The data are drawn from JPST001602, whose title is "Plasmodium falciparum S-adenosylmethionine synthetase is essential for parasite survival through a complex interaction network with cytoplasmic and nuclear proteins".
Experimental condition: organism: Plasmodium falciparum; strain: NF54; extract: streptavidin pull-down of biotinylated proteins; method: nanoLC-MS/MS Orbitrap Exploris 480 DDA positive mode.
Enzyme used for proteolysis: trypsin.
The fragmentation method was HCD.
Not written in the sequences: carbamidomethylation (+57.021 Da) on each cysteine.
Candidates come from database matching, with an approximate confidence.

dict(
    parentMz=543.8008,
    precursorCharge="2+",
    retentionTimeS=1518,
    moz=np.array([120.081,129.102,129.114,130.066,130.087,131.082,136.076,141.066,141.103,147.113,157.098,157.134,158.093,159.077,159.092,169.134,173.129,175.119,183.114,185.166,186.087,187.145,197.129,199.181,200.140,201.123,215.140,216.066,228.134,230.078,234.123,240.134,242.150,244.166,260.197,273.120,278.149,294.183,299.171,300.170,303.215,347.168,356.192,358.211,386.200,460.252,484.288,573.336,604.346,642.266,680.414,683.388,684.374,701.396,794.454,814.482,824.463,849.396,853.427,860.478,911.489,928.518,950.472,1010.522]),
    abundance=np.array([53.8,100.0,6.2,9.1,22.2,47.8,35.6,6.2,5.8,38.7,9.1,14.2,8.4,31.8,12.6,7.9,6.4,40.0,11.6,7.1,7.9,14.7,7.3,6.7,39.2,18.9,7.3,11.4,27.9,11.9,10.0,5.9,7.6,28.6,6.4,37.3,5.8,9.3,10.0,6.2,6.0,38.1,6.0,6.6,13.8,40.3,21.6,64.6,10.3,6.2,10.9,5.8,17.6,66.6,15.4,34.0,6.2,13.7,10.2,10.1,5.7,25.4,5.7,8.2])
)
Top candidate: SANLQLIGDR 99%
PTMs: none; Calculated monoisotopic mass: 1085.5829 Da; Error: +3.8 ppm; Bond coverage: 7 of 9; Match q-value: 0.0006; Neutral mass: 1085.587 Da; Peptide ends: one end was not made by the enzyme
Annotation:
* 701.396 = y6
* 573.336 = y5
* 131.082 = a2
* 460.252 = y4
* 175.119 = y1
* 200.140 = internal NL-CO
* 347.168 = y3
* 273.120 = b3
* 814.482 = y7
* 159.077 = b2
* 228.134 = internal NL
* 928.518 = y8
* 684.374 = y6-NH3
* 386.200 = b4
* 299.171 = internal ANL
* 158.093 = y1-NH3
* 186.087 = internal AN
* 242.150 = internal LQ
* 358.211 = a4
* 129.114 = imm. R
* 141.066 = b2-H2O
* 356.192 = internal NLQ
* 683.388 = y6-H2O
* 911.489 = y8-NH3